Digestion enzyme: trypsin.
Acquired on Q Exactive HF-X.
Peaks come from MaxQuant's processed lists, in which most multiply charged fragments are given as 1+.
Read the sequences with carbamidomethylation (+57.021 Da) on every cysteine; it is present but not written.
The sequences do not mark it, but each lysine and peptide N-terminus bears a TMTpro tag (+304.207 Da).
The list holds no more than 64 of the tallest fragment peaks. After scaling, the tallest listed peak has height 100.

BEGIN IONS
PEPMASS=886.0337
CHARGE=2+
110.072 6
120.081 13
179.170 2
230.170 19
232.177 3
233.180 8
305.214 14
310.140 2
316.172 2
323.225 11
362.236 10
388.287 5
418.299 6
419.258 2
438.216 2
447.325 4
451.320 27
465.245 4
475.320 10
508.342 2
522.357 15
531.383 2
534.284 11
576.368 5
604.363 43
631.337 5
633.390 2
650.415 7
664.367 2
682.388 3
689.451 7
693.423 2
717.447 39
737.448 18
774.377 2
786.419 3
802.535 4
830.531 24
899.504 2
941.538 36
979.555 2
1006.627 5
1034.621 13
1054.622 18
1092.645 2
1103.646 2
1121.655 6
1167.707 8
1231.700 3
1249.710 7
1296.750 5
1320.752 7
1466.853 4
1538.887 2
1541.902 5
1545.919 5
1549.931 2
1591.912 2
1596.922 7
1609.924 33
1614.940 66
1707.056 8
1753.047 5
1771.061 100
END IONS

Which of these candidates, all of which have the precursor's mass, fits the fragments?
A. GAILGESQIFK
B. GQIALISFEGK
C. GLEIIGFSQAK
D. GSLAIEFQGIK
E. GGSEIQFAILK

Choice C (GLEIIGFSQAK).

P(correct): 99%
Identified fragments: imm. F 120.081, whole tag 305.214, b(1) 362.236, a(2) 447.325, y(1) 451.320, b(2) 475.320, y(2) 522.357, a(3) 576.368, b(3) 604.363, y(3)-17 633.390, y(3) 650.415, a(4) 689.451, b(4) 717.447, y(4) 737.448, a(5) 802.535, b(5) 830.531, y(6) 941.538, a(7) 1006.627, b(7) 1034.621, y(7) 1054.622, b(8)-18 1103.646, b(8) 1121.655, y(8) 1167.707, b(9)-18 1231.700, b(9) 1249.710, y(9) 1296.750, b(10) 1320.752, prec 1771.061